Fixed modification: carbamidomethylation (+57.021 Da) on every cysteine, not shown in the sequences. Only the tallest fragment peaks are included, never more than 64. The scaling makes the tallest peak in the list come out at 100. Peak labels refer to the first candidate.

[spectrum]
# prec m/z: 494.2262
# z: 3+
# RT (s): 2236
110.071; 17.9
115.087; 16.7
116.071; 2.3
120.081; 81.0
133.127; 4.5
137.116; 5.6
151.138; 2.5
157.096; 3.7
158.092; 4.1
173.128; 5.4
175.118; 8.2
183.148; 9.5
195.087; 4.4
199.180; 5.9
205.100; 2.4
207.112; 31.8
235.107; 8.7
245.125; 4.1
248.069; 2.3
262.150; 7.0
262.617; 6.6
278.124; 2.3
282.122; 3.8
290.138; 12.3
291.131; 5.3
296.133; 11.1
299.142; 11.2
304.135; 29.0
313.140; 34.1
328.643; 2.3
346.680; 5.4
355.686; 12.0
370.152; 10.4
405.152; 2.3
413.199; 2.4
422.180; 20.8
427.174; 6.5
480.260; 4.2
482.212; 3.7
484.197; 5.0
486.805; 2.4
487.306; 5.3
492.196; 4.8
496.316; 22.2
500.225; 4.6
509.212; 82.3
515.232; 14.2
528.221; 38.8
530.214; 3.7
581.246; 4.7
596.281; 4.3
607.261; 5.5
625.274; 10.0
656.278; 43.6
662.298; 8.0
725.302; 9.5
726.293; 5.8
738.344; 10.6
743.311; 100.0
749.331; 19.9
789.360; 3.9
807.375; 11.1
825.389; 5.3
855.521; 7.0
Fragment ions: 175.118 (y1), 262.150 (y2), 422.180 (y3), 509.212 (y4), 656.278 (y5), 328.643 (y5 2+), 743.311 (y6), 370.152 (b3), 427.174 (b4), 528.221 (b5), 625.274 (b6), 313.140 (b6 2+), 825.389 (b8), 413.199 (b8 2+), 158.092 (y1-NH3), 245.125 (y2-NH3), 405.152 (y3-NH3), 725.302 (y6-H2O), 607.261 (b6-H2O), 304.135 (b6-H2O 2+), 807.375 (b8-H2O), 205.100 (a2), 500.225 (a5), 195.087 (int(HG)), 207.112 (int(SF-CO)), 235.107 (int(SF)), 248.069 (int(SC)), 278.124 (int(HGT-H2O)), 296.133 (int(HGT)), 110.071 (immonium H), 120.081 (immonium F)
Assignment: TMHGTPISFSCSR (prob. 99%)
PTMs: only the fixed ones; Protein match: Stabilin-1 (STAB1, Q9NY15); Taxon: Homo sapiens

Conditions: The sample is from Homo sapiens. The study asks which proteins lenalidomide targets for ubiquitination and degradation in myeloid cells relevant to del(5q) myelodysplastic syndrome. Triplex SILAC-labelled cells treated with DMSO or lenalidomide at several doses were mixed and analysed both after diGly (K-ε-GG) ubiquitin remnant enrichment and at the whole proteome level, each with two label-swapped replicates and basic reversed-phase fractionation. Experimental condition: extract: whole proteome; method: triplex SILAC (light/medium/heavy), basic reversed-phase fractionation, Q Exactive; silac mix: light lenalidomide 1 uM, medium lenalidomide 10 uM, heavy DMSO; fraction: 07. The digest was prepared with trypsin. Ions fragmented via HCD.